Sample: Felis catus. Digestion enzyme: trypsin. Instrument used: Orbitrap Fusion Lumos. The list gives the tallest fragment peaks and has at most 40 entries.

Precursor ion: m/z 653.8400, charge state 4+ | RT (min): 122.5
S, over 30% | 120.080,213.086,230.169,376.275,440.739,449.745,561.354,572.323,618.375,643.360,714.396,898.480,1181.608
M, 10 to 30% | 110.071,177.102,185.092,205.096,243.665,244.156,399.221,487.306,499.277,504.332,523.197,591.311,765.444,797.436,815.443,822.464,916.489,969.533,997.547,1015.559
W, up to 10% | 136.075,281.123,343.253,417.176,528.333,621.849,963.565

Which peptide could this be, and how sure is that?
[TMT6plex]-IGGDAATTVNNSTPDFGFGGQK[TMT6plex] - confident

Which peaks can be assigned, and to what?
376.28 y1, 504.33 y2, 561.35 y3, 618.38 y4, 765.44 y5, 822.46 y6, 969.53 y7, 1181.61 y9, 591.31 y9 2+, 343.25 b1, 572.32 b4, 643.36 b5, 714.40 b6, 815.44 b7, 916.49 b8, 1015.56 b9, 487.31 y2-NH3, 244.16 y2-NH3 2+, 797.44 b7-H2O, 898.48 b8-H2O, 997.55 b9-H2O, 177.10 int. FG-CO, 185.09 int. PD-CO, 205.10 int. FG, 213.09 int. PD, 417.18 int. PDFG, 120.08 F immonium, 230.17 cleaved tag

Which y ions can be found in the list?
y1, y2, y3, y4, y5, y6, y7 and y9.